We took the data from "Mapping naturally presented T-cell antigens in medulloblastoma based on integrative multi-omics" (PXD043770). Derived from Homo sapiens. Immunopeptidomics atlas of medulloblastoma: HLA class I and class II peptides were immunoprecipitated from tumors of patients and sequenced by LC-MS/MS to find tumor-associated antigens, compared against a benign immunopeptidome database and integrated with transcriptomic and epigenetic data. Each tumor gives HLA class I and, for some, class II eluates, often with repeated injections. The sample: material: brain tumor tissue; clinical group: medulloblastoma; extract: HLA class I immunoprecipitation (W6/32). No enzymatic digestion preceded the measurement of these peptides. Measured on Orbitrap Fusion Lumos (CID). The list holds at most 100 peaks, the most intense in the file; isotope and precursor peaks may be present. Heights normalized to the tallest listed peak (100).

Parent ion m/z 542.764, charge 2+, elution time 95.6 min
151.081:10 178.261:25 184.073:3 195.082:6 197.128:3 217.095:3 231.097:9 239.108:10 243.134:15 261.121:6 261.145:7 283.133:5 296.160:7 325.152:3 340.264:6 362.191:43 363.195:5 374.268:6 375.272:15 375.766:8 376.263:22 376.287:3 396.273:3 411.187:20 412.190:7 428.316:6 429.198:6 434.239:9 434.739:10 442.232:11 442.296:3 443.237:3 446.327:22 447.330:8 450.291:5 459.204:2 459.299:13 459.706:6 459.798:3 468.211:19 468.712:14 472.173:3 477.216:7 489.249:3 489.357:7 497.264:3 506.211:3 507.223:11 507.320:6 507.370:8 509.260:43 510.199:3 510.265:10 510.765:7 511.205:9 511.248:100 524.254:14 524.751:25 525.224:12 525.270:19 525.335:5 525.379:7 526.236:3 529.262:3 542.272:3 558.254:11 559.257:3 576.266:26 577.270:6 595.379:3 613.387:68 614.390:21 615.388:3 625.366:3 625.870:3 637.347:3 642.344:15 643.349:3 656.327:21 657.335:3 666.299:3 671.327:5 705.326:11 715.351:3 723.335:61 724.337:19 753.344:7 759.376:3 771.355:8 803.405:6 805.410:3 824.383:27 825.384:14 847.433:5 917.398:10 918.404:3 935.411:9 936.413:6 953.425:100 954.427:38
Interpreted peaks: 261.145 (y2 +EL), 362.191 (y3 +T), 509.260 (y4 +F), 656.327 (y5 +F), 771.355 (y6 +D), 243.134 (b2 +EI), 429.198 (b4 +AD), 576.266 (b5 +F), 723.335 (b6 +F), 824.383 (b7 +T), 953.425 (b8 +E), 753.344 (y6-H2O), 296.160 (b3-H2O), 411.187 (b4-H2O), 558.254 (b5-H2O), 705.326 (b6-H2O), 935.411 (b8-H2O), 363.195 (y3 iso1), 412.190 (b4-H2O iso1), 510.265 (y4 iso1), 559.257 (b5-H2O iso1), 577.270 (b5 iso1), 657.335 (y5 iso1), 724.337 (b6 iso1), 825.384 (b7 iso1), 936.413 (b8-H2O iso1), 954.427 (b8 iso1)
ID: EIADFFTEL
Estimated confidence: very high, 99%
Elemental formula: C51H73N9O17
Calculated mass: 1083.5124 Da
Cleavages seen: 7 of 8
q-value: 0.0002
Protein: CDP-diacylglycerol--glycerol-3-phosphate 3-phosphatidyltransferase, mitochondrial (PGS1, Q32NB8)
Residues: 257-265
Order not fixed by the main ion series: E1-I2